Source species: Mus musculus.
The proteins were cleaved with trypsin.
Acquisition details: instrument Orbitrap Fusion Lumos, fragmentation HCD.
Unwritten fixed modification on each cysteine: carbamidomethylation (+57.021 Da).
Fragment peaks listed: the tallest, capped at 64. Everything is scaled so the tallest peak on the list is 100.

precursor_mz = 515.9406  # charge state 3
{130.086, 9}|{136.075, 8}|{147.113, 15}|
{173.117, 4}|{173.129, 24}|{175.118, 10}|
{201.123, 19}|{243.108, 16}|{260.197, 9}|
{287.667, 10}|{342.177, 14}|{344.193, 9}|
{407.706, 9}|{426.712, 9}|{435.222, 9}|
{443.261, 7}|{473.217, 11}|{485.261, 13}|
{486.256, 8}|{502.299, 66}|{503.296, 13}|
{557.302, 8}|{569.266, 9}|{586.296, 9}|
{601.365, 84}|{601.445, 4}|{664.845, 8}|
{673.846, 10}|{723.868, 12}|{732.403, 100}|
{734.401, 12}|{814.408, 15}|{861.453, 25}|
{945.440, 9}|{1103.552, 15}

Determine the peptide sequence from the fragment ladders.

The precursor ion at m/z 515.9406 carries charge 3+, so its neutral mass is 1544.800 Da.

y ions, from the C-terminus, starting at water plus a proton (19.018):
y1 147.113: +128.095 = K
y2 260.197: +113.084 = L/I
y4 502.299: +242.102 = a gap consistent with N + Q
y5 601.365: +99.066 = V
y6 732.403: +131.038 = M
y7 861.453: +129.050 = E
y9 1103.552: +242.099 = a gap consistent with N + Q
Mass difference, last y ion to MH+: 442.26 = a gap, left open

b ions read from the N-terminal end; the starting point is a proton (1.007):
b2 201.123: +200.116 = a gap consistent with L/I + S, or T + V
b 443.261: +242.138 = a gap consistent with E + L/I, or K + N
b 557.302: +114.041 = N
b 814.408: +257.106 = a gap consistent with A + W, or E + Q
b 945.440: +131.032 = M

From b 557.302, y 861.453 and the neutral mass: 128.06 = Q

So far the sequence reads {200.116}{242.138}NQEMV{242.102}LK, with masses in place of the unread parts. Any L could be I.

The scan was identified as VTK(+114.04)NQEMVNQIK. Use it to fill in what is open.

VT weighs 200.116, for the gap of 200.116.
K(+114.04) weighs 242.138, for the gap of 242.138.
NQ weighs 242.102, for the gap of 242.102.
The whole peptide comes to 1544.798 Da, against 1544.800 measured.

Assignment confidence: 99%
Identified fragments: {"y1-17": 130.086, "y1": 147.113, "a2": 173.129, "b2": 201.123, "int(NQ)": 243.108, "y2": 260.197, "int(VNQ)": 342.177, "int(TK(+114.04))": 344.193, "b6^2": 407.706, "b3": 443.261, "int(MVNQ)": 473.217, "y8-18^2": 486.256, "y4": 502.299, "b4": 557.302, "int(TK(+114.04)NQ)": 586.296, "y5": 601.365, "y11^2": 723.868, "y6": 732.403, "b6": 814.408, "y7": 861.453, "b7": 945.440, "y9": 1103.552}